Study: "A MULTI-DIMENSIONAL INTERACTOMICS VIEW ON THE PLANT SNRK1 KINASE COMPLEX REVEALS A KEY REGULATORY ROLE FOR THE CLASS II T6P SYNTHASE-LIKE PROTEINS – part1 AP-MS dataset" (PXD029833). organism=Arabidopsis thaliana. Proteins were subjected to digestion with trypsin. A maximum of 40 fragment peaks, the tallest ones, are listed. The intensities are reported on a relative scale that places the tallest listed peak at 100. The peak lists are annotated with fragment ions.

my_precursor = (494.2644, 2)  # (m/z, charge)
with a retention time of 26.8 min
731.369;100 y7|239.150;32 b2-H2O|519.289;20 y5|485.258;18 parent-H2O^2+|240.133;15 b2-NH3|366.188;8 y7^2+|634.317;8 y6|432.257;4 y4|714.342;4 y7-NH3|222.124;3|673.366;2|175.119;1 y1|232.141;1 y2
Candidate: QKPDSSLGR
Confidence: secure, 99%
PTMs: none
Mass error: -0.3 ppm
Share of listed intensity explained: 98%
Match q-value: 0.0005
Measured neutral mass: 986.514 Da